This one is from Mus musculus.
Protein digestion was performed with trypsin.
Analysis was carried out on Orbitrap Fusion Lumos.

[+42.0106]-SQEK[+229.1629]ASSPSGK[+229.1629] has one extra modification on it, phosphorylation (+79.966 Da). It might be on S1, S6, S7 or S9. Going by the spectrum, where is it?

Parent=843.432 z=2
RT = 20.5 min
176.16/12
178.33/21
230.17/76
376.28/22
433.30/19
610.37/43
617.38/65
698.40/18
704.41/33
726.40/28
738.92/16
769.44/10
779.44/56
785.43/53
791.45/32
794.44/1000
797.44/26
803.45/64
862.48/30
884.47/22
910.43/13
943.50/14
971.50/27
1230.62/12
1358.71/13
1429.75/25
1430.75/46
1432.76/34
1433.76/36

It sits on S1: [+42.0106]-S[+79.9663]QEK[+229.1629]ASSPSGK[+229.1629]. A modification at S1 accounts for y8 2+ at 610.37, y6 at 791.45 and y7 at 862.48, whereas one at S6 does not. There is a fit between y8 2+ at 610.37, y5 at 704.41 and y6 at 791.45 and S1, and none between y8 2+ at 610.37, y5 at 704.41 and y6 at 791.45 and S7. The ion evidence from y8 2+ at 610.37, y4 at 617.38 and y5 at 704.41 matches a modified S1 and not a modification on S9.

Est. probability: 99%
Explained peaks:
tag ion: 230.17
y1: 376.28
y2: 433.30
y8 2+: 610.37
y4: 617.38
y5: 704.41
b4-H3PO4: 726.40
y10 2+: 738.92
y6: 791.45
p-H3PO4 2+: 794.44
b5-H3PO4: 797.44
y7: 862.48
b6-H3PO4: 884.47
b7-H3PO4: 971.50